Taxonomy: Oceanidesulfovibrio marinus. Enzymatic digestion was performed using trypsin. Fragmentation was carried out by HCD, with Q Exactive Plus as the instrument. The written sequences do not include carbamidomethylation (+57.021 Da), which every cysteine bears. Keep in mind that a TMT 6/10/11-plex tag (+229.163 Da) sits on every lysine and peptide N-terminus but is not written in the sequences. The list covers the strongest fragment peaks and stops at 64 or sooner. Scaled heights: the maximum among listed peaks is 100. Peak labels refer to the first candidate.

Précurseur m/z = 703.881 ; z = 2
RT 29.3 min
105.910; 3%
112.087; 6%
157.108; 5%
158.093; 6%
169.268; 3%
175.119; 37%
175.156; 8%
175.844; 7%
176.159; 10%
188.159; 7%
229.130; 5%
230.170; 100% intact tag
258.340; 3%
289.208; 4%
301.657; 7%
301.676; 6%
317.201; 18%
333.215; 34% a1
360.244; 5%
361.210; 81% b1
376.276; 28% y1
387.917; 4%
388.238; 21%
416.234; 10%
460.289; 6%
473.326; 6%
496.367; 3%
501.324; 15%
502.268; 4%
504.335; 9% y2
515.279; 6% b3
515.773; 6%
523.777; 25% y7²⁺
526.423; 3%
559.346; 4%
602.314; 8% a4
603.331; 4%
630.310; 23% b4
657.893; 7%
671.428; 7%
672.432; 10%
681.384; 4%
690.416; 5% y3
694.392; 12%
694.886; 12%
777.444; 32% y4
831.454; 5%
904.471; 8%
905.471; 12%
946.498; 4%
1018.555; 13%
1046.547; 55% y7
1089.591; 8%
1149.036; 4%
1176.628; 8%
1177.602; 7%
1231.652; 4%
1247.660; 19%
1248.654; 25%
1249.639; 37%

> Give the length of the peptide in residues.
Length: 8 residues.

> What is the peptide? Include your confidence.
MPGDSWQK, probability 0.98
Likely interfering peptide: SAIGLCNTIAR, charge 2, m/z 702.90; its peaks: y1 at 175.119; b2 at 388.238; y4 at 460.289; b3 at 501.324; b5 at 671.428; b6 at 831.454; y8 at 904.471